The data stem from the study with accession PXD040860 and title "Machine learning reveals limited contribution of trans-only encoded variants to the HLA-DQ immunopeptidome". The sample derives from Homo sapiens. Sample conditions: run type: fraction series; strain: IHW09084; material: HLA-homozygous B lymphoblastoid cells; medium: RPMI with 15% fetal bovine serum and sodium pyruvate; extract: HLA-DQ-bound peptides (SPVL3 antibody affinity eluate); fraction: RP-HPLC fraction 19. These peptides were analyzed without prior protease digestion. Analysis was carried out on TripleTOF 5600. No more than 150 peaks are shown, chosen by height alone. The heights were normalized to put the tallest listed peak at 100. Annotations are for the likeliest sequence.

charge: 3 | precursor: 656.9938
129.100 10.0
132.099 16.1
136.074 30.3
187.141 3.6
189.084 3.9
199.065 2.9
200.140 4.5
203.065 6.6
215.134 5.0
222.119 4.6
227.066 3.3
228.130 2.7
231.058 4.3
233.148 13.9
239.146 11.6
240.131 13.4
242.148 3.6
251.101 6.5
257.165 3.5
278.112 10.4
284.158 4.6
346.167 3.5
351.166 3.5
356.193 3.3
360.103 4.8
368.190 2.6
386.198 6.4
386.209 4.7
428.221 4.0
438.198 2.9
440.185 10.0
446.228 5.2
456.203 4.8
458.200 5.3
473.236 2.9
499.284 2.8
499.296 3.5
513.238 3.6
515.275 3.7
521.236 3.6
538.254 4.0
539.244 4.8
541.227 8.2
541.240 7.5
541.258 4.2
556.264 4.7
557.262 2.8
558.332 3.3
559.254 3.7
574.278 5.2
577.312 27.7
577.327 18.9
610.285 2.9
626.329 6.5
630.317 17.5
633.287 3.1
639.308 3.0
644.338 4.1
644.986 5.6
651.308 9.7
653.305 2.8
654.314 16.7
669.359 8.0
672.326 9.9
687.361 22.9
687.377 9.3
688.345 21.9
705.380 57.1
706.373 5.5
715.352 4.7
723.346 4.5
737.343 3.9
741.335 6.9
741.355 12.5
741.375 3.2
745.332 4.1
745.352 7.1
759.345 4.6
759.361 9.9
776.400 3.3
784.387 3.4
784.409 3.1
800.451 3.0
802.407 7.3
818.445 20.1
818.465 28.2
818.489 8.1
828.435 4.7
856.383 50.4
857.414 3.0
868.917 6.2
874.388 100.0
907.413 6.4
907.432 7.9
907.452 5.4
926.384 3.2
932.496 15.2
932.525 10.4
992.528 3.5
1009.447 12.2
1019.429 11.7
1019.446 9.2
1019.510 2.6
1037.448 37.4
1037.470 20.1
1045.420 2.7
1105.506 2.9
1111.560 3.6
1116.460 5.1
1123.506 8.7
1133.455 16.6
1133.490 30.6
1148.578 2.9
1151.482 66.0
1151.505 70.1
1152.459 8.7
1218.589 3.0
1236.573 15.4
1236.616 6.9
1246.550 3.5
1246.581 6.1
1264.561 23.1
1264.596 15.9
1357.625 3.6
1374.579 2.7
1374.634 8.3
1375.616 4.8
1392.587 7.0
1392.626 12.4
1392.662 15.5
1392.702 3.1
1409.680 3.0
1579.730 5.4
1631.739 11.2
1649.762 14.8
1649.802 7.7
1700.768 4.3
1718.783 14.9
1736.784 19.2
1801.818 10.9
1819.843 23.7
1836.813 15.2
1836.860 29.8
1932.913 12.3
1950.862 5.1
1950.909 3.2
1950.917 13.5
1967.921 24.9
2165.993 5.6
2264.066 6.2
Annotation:
132.099: y1+
233.148: y2+
577.312: y5+
705.380: y6+
818.465: y7+
932.496: y8+
458.200: b4+
559.254: b5+
672.326: b6+
759.361: b7+
874.388: b8+
1037.448: b9+
1151.505: b10+
1264.596: b11+
1392.626: b12+
1649.762: b14+
1736.784: b15+
868.917: b15++
215.134: y2-H2O+
687.361: y6-H2O+
688.345: y6-NH3+
800.451: y7-H2O+
1392.702: y12-H2O+
227.066: b2-H2O+
440.185: b4-H2O+
541.240: b5-H2O+
654.314: b6-H2O+
741.355: b7-H2O+
856.383: b8-H2O+
1019.446: b9-H2O+
1133.490: b10-H2O+
1246.581: b11-H2O+
1374.634: b12-H2O+
1375.616: b12-NH3+
1631.739: b14-H2O+
1718.783: b15-H2O+
1819.843: b16-H2O+
644.338: a6+
1236.573: a11+
651.308: p-NH3+++
203.065: internal-SD
242.148: internal-IQ
278.112: internal-YN
356.193: internal-NIQ
473.236: internal-QKES
499.284: internal-IQKE
136.074: imm. Y
Sequence: EDGRTLSDYNIQKESTL
How sure: 0.99
Modifications: none
Formula: C82H133N23O33
Precursor error: +8.1 ppm
Cleavages seen: 12 of 16
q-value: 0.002
Measured neutral mass: 1967.960 Da
Order not fixed by the main ion series: E1-R4, K13-E14